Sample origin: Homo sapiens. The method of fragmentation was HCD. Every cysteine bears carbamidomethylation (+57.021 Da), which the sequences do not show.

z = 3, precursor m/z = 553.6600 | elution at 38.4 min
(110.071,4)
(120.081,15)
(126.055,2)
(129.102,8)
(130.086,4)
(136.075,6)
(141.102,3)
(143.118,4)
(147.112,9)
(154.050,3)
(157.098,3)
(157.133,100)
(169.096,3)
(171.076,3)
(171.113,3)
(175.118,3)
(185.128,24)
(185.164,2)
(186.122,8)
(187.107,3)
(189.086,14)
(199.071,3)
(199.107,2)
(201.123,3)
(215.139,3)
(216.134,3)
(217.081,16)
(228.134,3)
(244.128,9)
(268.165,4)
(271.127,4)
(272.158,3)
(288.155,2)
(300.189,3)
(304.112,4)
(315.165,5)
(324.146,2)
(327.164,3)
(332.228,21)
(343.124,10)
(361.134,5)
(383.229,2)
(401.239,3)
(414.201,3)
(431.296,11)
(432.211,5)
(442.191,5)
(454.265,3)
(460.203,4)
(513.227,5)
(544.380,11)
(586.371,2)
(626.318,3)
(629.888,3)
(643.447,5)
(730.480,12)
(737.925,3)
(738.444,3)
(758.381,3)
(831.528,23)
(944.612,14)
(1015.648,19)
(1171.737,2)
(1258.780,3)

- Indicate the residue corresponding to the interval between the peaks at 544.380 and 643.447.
  The residue mass of valine (V) is 99.068, which matches the gap of 99.067.

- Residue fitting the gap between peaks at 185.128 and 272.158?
  Delta = 87.030; match: serine (S) (residue mass 87.032).

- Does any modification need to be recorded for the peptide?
  No, nothing to report.

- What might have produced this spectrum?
  AISESGVALTSVLVKKG
Chance of being right: 99%

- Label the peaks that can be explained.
  157.133	a2
185.128	b2
831.528	y8
332.228	y3
1015.648	y10
217.081	int. SE
944.612	y9
189.086	int. TS
730.480	y7
544.380	y5
431.296	y4
244.128	int. SGV
129.102	int. GV-CO
186.122	y2-H2O
361.134	int. SESG
643.447	y6
315.165	int. SGVA
143.118	int. VA-CO
304.112	int. SES
228.134	int. GVA
401.239	int. LTSV
629.888	y13++
187.107	y2-NH3
171.076	int. TS-H2O
171.113	int. VA
201.123	int. IS
1258.780	y13
626.318	b7-H2O
737.925	y15++
157.098	int. GV
215.139	int. LT
199.071	int. SE-H2O
300.189	int. SVL
272.158	b3
288.155	int. TSV
586.371	y12++
1171.737	y12

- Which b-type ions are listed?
  b2 and b3.

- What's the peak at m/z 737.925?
  At m/z 737.925: y15++, corresponding to the last 15 residues (SESGVALTSVLVKKG), charge 2+.